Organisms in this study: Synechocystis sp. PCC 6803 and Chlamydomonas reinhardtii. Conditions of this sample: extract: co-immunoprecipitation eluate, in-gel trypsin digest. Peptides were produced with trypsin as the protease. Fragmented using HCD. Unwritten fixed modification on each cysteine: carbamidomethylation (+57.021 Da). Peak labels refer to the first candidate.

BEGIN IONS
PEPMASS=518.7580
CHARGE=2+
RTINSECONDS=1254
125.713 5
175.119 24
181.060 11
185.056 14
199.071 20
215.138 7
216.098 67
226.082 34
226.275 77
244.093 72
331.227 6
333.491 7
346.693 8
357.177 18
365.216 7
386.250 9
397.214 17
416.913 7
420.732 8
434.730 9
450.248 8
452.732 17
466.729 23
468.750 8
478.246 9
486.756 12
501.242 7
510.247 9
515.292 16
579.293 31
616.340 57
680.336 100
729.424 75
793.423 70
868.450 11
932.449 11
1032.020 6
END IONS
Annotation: y1 at 175.119 | y3 at 450.248 | y4 at 579.293 | y5 at 680.336 | y6 at 793.423 | y6++ at 397.214 | b2 at 244.093 | b3 at 357.177 | y3-CH4SO at 386.250 | y4-CH4SO at 515.292 | y5-CH4SO at 616.340 | y6-CH4SO at 729.424 | y6-CH4SO++ at 365.216 | y7-H2O++ at 452.732 | b2-H2O at 226.082 | a2 at 216.098 | precursor-CH4SO++ at 486.756 | precursor-NH3++ at 510.247 | internal LT at 215.138
Best match: NELTEM[Oxidation]KR - 99%
Modifications: oxidation on M6; Intensity explained: 73%; Cleavages seen: 5 of 7; Stretches of unproven order: N1-E2, M6-K7